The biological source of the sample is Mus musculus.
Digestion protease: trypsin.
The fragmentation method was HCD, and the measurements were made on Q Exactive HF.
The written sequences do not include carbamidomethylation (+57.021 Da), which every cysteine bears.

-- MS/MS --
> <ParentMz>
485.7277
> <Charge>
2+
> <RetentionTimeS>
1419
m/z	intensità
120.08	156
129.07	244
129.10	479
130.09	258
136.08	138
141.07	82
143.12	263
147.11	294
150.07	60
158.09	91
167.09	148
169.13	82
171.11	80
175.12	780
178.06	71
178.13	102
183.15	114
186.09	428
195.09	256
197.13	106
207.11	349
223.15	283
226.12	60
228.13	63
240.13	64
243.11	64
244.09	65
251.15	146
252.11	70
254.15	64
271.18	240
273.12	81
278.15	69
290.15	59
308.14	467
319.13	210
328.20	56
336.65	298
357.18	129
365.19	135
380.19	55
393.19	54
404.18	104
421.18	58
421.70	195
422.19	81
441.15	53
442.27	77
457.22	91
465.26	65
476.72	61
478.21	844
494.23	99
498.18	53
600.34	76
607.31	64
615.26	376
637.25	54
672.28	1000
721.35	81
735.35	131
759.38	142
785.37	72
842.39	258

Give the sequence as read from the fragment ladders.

Converting the precursor at m/z 485.7277 (2+) to neutral mass gives 969.441 Da.

y ladder (C-terminus first), start = water + proton (19.018):
y1 175.12: +156.10 = R
y2 290.15: +115.03 = D
y3 421.18: +131.03 = M
y4 478.21: +57.03 = G
y5 615.26: +137.05 = H
y6 672.28: +57.02 = G
y7 785.37: +113.09 = L/I
y8 842.39: +57.02 = G
Taking the last y ion from MH+ leaves 128.06 = possibly Q, or A + G

We read the b series from the N-terminus, starting from a proton (1.007):
b 129.07: +128.06 = possibly Q, or A + G
b 186.09: +57.02 = G

Putting the steps together: <128.06>GLGHGMDR. This is not a full sequence. I and L are not distinguished.

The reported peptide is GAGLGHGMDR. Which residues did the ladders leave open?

128.06: GA, 128.059 by calculation
The peptide's calculated mass is 969.445 Da.

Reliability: secure
Marked peaks:
129.07 b2
143.12 internal-GL-CO
158.09 a3
167.09 internal-GH-CO
171.11 internal-GL
175.12 y1
186.09 b3
195.09 internal-GH
228.13 internal-GLG
252.11 internal-GHG
273.12 y2-NH3
290.15 y2
308.14 y5++
336.65 y6++
393.19 y7++
421.18 y3
421.70 y8++
441.15 internal-HGMD
457.22 y9++
476.72 precursor-H2O++
478.21 y4
615.26 y5
672.28 y6
785.37 y7
842.39 y8